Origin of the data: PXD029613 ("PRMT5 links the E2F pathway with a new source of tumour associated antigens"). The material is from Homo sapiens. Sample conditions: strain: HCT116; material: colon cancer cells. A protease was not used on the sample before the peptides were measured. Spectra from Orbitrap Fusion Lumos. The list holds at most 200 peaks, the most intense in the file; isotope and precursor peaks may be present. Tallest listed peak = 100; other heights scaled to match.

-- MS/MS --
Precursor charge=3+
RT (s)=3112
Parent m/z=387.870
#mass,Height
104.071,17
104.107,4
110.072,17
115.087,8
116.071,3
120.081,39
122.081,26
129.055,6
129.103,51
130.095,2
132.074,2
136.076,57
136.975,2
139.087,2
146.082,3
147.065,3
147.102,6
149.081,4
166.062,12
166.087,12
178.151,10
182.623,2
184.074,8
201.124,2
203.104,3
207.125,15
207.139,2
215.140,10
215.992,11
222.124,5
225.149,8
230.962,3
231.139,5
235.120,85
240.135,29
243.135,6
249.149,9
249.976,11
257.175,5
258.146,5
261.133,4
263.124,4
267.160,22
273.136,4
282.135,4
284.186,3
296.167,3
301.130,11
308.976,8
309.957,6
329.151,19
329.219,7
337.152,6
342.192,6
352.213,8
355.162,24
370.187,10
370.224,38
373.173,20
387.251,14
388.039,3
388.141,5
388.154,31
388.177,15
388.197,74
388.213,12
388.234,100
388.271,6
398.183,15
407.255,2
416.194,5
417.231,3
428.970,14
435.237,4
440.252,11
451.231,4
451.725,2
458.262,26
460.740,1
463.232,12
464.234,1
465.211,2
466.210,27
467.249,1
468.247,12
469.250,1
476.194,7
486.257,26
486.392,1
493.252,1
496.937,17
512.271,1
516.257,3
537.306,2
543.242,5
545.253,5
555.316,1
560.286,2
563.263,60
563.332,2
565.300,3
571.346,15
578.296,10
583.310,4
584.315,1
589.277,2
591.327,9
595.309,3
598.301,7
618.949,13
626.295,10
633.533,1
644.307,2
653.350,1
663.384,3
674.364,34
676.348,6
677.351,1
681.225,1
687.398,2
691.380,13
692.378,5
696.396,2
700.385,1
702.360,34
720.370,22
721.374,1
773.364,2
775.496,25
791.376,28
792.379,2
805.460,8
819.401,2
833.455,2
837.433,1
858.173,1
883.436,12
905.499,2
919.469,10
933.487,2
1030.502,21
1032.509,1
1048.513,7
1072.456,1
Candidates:
1. IEKDLPHYF, probability 0.99
Calculated mass: 1160.5866 Da
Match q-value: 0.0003
Organism: Homo sapiens
Precursor neutral mass: 1160.588 Da
Order taken from the database: none
Fragment matches:
y1 166.087
y2 329.151
y3 466.210
y4 563.263
y4(2+) 282.135
y5 676.348
y6 791.376
y7 919.469
y8 1048.513
b2 243.135
b4 486.257
b6 696.396
b7 833.455
b7(2+) 417.231
y4-H2O 545.253
y6-H2O 773.364
y7-H2O(2+) 451.231
y7-NH3(2+) 451.725
y8-H2O 1030.502
b4-H2O 468.247
b4-NH3(2+) 235.120
a2 215.140
a4 458.262
a7 805.460
internal EKD-H2O 355.162
internal EKD 373.173
internal PHY 398.183
internal DLPH 463.232
Imm-H 110.072
Imm-F 120.081
Imm-Y 136.076
internal DLPH iso1 464.234
b4-H2O iso1 469.250
y5 iso1 677.351
y6 iso1 792.379